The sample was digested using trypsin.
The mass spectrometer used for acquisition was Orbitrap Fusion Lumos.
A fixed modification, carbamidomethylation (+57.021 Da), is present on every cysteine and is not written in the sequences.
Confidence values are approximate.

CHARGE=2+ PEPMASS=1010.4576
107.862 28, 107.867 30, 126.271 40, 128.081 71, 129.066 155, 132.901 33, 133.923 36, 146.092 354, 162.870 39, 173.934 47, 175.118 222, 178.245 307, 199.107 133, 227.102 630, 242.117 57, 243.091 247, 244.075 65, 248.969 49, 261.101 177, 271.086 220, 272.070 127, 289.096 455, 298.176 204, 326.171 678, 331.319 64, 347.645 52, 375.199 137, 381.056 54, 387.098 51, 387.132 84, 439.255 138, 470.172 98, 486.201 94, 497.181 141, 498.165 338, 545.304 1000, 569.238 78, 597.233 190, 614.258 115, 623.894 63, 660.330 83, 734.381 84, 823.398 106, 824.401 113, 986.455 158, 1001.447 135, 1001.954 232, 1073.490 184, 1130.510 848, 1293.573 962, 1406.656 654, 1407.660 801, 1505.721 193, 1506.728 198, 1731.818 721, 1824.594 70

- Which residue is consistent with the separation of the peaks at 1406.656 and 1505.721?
  The step is 99.065; valine (V) has residue mass 99.068 and matches it.

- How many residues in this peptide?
  17 residues long.

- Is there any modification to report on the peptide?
  No reportable modification.

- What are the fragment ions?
  545.304: y5; 1293.573: y11; 1130.510: y10; 1407.660: y12 iso1; 1731.818: y15; 326.171: internal PEV; 1406.656: y12; 227.102: internal PE; 289.096: b2; 498.165: b4-NH3; 1001.954: precursor-NH3^2; 175.118: y1; 271.086: b2-H2O; 1506.728: y13 iso1; 1505.721: y13; 597.233: b5-NH3; 1073.490: y9; 261.101: a2; 986.455: y8; 497.181: b4-H2O; 439.255: internal PEVL; 375.199: y3; 1001.447: precursor-H2O^2; 199.107: internal PE-CO; 272.070: b2-NH3; 614.258: b5; 824.401: y7 iso1; 823.398: y7; 486.201: internal CPEV; 387.132: internal CPE; 660.330: y6

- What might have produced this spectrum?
  QCPEVLYGSYYDGIAER [0.99]